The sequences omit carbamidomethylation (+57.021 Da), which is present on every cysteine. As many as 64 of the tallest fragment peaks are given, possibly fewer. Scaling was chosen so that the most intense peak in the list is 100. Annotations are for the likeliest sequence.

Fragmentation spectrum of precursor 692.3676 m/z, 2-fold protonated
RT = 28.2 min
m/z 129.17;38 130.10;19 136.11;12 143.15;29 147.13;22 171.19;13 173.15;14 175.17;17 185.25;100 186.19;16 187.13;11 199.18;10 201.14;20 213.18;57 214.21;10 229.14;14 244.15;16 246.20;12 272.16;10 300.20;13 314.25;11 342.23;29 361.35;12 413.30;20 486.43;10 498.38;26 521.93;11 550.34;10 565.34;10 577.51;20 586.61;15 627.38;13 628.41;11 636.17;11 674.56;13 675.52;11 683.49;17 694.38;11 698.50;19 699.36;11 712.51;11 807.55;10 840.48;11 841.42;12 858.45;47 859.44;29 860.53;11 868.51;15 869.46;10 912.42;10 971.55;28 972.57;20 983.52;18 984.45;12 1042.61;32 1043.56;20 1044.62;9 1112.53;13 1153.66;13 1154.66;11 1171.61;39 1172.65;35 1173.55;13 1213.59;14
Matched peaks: {"y1+": 147.13, "y3+": 361.35, "y4+": 498.38, "y5+": 627.38, "y6+": 698.50, "y7+": 858.45, "y8+": 971.55, "y8++": 486.43, "y9+": 1042.61, "y9++": 521.93, "y10+": 1171.61, "y10++": 586.61, "b2+": 213.18, "b3+": 342.23, "b4+": 413.30, "y1-H2O+": 129.17, "y7-H2O+": 840.48, "y7-NH3+": 841.42, "y10-H2O+": 1153.66, "b8-H2O+": 868.51, "a2+": 185.25, "a3+": 314.25, "precursor-H2O++": 683.49, "y6+ iso1": 699.36, "y7+ iso1": 859.44, "b8-H2O+ iso1": 869.46, "y8+ iso1": 972.57, "y9+ iso1": 1043.56, "y10-H2O+ iso1": 1154.66, "y10+ iso1": 1172.65}
Candidate sequences:
- LVEALCAEHTIK, probability 0.99
Modified residues: only the fixed ones; Formula: C60H102N16O19S; Precursor mass error: -1.5 ppm; Explained intensity: 62%; Bond coverage: 9 of 11; Precursor neutral mass: 1382.721 Da; Order taken from the database: L1-V2, T10-I11

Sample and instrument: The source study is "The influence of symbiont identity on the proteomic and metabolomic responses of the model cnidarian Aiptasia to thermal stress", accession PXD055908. The biological material was derived from Exaiptasia diaphana. Experimental condition: material: host tissue fraction (symbionts removed). Proteolysis was carried out with trypsin. The instrument was Orbitrap Fusion Lumos, and the fragmentation method was HCD. Fragments were measured at unit resolution, so match them within 0.5 m/z.